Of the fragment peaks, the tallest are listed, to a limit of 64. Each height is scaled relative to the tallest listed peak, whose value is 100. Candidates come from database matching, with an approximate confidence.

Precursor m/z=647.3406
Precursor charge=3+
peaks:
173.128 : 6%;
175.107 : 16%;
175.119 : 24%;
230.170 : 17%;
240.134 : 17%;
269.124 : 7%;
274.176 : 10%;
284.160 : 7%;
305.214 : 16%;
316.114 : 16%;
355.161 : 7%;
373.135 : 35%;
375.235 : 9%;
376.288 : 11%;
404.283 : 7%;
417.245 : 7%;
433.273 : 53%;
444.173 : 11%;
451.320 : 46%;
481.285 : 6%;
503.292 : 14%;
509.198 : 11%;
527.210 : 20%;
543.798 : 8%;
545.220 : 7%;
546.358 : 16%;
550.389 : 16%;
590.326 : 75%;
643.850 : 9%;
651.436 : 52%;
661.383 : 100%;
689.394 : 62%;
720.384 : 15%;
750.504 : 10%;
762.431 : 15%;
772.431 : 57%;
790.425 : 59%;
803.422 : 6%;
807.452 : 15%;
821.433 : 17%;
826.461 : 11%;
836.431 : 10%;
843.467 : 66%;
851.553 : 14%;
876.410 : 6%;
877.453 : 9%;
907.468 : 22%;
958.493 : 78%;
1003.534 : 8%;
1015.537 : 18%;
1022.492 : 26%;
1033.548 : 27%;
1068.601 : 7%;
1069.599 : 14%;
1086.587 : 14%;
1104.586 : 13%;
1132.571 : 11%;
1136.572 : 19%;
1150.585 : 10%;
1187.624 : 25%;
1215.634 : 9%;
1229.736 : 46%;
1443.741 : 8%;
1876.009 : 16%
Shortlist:
#1 QLDEK[TMTpro]DAM[Oxidation]VSQLSR: almost certain
PTMs: a TMTpro tag on K5 and oxidation on M8; Elemental formula: C74[13C]7H139N21[15N]2O29S; Precursor mass error: -0.3 ppm; Share of listed intensity explained: 39%; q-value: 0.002; Stretches of unproven order: Q1-K5, L12-S13
What each peak is: [(175.119, "y(1)"), (375.235, "y(3)"), (503.292, "y(4)"), (590.326, "y(5)"), (689.394, "y(6)"), (836.431, "y(7)"), (907.468, "y(8)"), (1022.492, "y(9)"), (1033.548, "b(6)"), (1104.586, "b(7)"), (772.431, "y(7)-64"), (843.467, "y(8)-64"), (958.493, "y(9)-64"), (1015.537, "b(6)-18"), (1187.624, "b(8)-64"), (305.214, "intact tag")]

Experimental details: This one is from Mus musculus. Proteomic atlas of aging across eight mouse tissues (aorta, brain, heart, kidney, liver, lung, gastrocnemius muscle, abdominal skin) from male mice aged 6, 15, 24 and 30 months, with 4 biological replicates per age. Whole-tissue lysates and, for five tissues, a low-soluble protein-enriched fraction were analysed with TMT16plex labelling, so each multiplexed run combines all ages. Sample conditions: strain: C57BL/6J; genotype: wild type; mixed in run: ages 6, 15, 24 and 30 months. The protein sample was treated with trypsin for digestion. Acquisition instrument: Orbitrap Fusion Lumos.